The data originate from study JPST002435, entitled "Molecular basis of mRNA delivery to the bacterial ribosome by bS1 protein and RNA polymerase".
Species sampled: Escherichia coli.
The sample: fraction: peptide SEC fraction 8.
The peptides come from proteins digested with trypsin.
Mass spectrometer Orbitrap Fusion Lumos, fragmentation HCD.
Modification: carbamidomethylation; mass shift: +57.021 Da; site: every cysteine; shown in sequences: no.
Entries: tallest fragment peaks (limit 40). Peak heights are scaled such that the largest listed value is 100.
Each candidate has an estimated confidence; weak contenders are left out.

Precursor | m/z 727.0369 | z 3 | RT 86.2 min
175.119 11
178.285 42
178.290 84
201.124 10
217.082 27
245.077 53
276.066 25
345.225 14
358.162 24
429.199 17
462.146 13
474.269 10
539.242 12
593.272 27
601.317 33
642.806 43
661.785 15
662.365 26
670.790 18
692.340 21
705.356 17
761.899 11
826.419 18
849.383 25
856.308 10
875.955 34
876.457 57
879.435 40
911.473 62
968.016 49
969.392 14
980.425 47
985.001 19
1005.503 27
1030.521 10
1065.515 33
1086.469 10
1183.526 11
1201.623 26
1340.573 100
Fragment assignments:
m/z 175.119: y1+
m/z 345.225: y3+
m/z 474.269: y4+
m/z 1030.521: y9+
m/z 705.356: y12++
m/z 761.899: y13++
m/z 826.419: y14++
m/z 875.955: y15++
m/z 911.473: y16++
m/z 968.016: y17++
m/z 245.077: b2+
m/z 358.162: b3+
m/z 429.199: b4+
m/z 217.082: a2+
m/z 876.457: y15++ M+1
Putative peptide: DELAVELHIEGEEQLEGLR
Reliability: high
PTMs: none
Formula: C93H151N25O35
Error: +3.9 ppm
Intensity explained: 36%
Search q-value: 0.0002
Measured neutral mass: 2178.089 Da